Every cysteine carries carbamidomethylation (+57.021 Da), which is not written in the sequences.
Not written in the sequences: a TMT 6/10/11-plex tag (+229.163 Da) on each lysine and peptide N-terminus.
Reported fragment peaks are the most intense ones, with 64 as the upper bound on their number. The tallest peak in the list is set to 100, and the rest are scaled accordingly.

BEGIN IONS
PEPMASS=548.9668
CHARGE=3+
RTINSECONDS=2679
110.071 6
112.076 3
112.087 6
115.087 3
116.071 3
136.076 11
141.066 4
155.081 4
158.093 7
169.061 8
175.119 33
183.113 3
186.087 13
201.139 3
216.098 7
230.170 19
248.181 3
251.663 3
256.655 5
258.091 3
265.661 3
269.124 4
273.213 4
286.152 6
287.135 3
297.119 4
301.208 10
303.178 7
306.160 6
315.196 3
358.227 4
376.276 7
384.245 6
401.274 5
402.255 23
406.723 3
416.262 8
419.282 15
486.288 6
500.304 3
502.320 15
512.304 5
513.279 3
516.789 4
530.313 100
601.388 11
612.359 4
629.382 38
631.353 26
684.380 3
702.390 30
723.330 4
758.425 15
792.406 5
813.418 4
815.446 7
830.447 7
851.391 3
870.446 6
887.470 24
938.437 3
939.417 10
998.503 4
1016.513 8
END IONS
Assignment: ATQVEGQATNLQR (confidence 95%)
Molecular formula: C65[13C]4H118N21[15N]O24; Calculated mass: 1643.8794 Da; Backbone bonds with an ion: 11 of 12; From protein: Junction plakoglobin (JUP, P14923); Position in protein: 103-115; Organism: Homo sapiens; Observed mass: 1643.879 Da; Order not shown by the fragments: T9-N10
Peaks accounted for:
  112.087 Imm-R-NH3
  158.093 y1-NH3
  175.119 y1
  186.087 int(GQ)
  216.098 int(TN)
  230.170 whole tag
  269.124 int(ATN-H2O)
  273.213 a1
  286.152 y2-NH3
  287.135 int(ATN)
  301.208 b1
  303.178 y2
  384.245 b2-H2O
  402.255 b2
  406.723 y7-H2O^2+
  416.262 y3
  502.320 a3
  512.304 b3-H2O
  530.313 b3
  601.388 a4
  612.359 b4-NH3
  629.382 b4
  631.353 y5
  684.380 y6-H2O
  702.390 y6
  758.425 b5
  813.418 y7-NH3
  815.446 b6
  830.447 y7
  870.446 y8-NH3
  887.470 y8
  998.503 y9-H2O
  1016.513 y9

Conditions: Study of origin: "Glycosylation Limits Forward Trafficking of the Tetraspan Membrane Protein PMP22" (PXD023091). The sample was prepared from Homo sapiens. Sample details: strain: HEK293; material: cell lysate; treatment: anti-myc co-immunoprecipitation (PMP22 bait); extract: anti-myc immunoprecipitate; method: TMT 6-plex, MudPIT LC-MS/MS. The proteins underwent trypsin digestion. Acquired with HCD fragmentation.